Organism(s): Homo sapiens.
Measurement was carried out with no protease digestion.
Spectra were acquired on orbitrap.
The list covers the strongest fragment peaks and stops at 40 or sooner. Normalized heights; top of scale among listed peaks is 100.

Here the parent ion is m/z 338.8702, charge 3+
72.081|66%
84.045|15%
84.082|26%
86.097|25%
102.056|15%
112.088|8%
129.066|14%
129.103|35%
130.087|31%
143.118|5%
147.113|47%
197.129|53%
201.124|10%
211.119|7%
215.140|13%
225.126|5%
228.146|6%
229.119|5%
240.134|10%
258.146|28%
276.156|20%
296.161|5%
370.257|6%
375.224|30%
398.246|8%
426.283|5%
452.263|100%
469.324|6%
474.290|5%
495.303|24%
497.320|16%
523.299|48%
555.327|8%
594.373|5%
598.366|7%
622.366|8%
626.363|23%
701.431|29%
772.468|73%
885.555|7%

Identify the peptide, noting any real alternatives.
- EIARAVVEK | 99%

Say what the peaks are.
* 147.113 = y1+
* 276.156 = y2+
* 375.224 = y3+
* 474.290 = y4+
* 701.431 = y6+
* 772.468 = y7+
* 885.555 = y8+
* 129.103 = y1-H2O+
* 130.087 = y1-NH3+
* 258.146 = y2-H2O+
* 225.126 = b2-H2O+
* 296.161 = b3-H2O+
* 452.263 = b4-H2O+
* 523.299 = b5-H2O+
* 622.366 = b6-H2O+
* 102.056 = a1+
* 215.140 = a2+
* 201.124 = int(VE-CO)
* 228.146 = int(AR)
* 229.119 = int(VE)
* 426.283 = int(RAVV)
* 72.081 = imm(V)
* 84.045 = imm(E-H2O)
* 84.082 = imm(K-NH3)
* 86.097 = imm(L/I)
* 112.088 = imm(R-NH3)